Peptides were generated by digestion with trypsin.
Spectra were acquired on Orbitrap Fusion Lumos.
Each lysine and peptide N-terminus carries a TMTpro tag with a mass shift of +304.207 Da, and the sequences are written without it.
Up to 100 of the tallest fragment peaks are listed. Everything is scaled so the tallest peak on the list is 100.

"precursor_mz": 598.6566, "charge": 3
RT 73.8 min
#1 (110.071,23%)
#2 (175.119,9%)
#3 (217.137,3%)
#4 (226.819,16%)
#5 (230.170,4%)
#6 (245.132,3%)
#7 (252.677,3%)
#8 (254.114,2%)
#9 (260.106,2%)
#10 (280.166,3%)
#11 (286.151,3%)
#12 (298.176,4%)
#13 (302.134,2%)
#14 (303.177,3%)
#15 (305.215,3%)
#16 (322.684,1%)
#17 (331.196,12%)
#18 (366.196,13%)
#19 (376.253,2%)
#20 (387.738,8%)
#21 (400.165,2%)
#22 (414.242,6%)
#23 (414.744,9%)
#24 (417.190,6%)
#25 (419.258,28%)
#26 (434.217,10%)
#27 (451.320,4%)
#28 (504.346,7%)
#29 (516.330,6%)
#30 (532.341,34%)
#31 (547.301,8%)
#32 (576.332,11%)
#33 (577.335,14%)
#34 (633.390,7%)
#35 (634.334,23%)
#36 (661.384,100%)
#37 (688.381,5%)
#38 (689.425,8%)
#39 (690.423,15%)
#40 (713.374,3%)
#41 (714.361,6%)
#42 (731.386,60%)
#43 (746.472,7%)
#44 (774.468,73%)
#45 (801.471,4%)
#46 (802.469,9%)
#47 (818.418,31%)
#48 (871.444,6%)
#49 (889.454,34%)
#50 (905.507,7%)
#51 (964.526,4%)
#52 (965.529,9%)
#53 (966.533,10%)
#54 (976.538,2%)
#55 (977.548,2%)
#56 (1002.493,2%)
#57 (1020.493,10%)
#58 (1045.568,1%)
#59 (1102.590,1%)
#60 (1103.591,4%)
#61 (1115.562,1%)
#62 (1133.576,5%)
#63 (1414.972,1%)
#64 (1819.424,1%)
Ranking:
  NIELMASPSIMQR: confident, 99%
Modified residues: only the fixed ones
Chemical formula: C70[13C]7H133N19[15N]2O23S2
Calculated monoisotopic mass: 1792.9500 Da
Explained intensity: 73%
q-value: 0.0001
Measured neutral mass: 1792.948 Da
Ion assignments:
y1 175.119
internal-LM-28 217.137
internal-LM 245.132
internal-MQ 260.106
internal-PSI-18 280.166
y2-17 286.151
internal-PSI 298.176
y2 303.177
tag ion 305.215
y6^2+ 366.196
y3-17 417.190
b1 419.258
y3 434.217
a2 504.346
b2 532.341
y4 547.301
a3 633.390
y5 634.334
b3 661.384
y6-18 713.374
y6-17 714.361
y6 731.386
a4 746.472
b4 774.468
y7 818.418
y8-18 871.444
y8 889.454
b5 905.507
b6 976.538
b6 isotope 977.548
y9-18 1002.493
y9 1020.493
b7-18 1045.568
y10-18 1115.562
y10 1133.576